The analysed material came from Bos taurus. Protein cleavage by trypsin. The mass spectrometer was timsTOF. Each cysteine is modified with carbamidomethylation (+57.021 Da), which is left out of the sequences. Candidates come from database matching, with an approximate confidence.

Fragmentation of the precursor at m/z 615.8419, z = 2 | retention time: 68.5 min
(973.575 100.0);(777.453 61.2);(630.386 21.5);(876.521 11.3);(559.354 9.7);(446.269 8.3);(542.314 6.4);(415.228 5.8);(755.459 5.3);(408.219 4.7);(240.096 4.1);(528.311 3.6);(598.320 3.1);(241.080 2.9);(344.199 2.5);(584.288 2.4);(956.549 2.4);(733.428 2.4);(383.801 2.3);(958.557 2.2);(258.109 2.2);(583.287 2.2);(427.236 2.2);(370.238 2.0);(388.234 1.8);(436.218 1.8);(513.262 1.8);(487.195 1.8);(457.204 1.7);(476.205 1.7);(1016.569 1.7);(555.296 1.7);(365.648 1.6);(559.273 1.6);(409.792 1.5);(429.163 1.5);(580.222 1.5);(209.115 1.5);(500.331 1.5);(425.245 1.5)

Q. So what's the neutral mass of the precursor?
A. M = (m/z − 1.00728) × 2 = 1229.669 Da.

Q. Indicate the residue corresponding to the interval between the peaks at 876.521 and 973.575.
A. It works out to 97.054, which fits proline (P) (residue mass 97.053).

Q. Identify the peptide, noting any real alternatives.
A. EQPVFALTGLR
Match confidence: 0.99

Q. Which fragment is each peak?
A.
- 240.096: b2-H2O
- 241.080: b2-NH3
- 258.109: b2
- 415.228: int PVFA
- 436.218: b4-H2O
- 446.269: y4
- 528.311: int PVFAL
- 542.314: y10-H2O++
- 559.354: y5
- 583.287: b5-H2O
- 630.386: y6
- 777.453: y7
- 876.521: y8
- 956.549: y9-NH3
- 973.575: y9

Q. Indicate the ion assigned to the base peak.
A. That's y9 at m/z 973.575, in other words the last 9 residues (PVFALTGLR), charge 1+.

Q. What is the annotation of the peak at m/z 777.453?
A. The peak at m/z 777.453 is assigned to y7, which represents the last 7 residues (FALTGLR), charge 1+.

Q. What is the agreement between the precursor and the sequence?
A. The calculated value is m/z 615.8457, and the resulting error is -6.1 ppm.

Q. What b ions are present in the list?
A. b2.